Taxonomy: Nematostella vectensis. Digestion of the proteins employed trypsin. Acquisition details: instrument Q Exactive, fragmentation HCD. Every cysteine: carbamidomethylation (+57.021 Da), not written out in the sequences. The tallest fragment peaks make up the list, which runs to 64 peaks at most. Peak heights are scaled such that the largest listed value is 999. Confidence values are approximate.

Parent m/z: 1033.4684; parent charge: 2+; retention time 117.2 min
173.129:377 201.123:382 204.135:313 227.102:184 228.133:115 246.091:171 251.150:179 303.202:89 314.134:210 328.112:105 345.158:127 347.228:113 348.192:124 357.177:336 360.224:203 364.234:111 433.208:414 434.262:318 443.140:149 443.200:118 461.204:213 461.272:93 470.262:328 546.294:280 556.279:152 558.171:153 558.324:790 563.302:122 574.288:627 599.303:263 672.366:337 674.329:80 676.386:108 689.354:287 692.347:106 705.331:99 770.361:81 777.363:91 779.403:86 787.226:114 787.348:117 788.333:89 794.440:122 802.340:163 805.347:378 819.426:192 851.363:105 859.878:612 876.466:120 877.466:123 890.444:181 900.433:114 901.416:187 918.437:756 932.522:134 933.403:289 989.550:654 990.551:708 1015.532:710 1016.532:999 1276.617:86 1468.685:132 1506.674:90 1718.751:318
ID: SLFPDDDDNDLFNPTGVGK (very strong, 99%)
Observed mass: 2064.922 Da; Residues whose order the peaks leave open: S1-L2, P4-D5, D8-D10, L11-F12, G18-K19
Ion assignments: 173.129 (a2); 201.123 (b2); 204.135 (y2); 303.202 (y3); 328.112 (int. PDD); 348.192 (b3); 360.224 (y4); 443.140 (int. PDDD); 461.272 (y5); 558.171 (int. PDDDD); 558.324 (y6); 672.366 (y7); 802.340 (y15-H2O++); 851.363 (y16-NH3++); 859.878 (y16++); 932.522 (y9); 1276.617 (y12); 1506.674 (y14); 1718.751 (y16)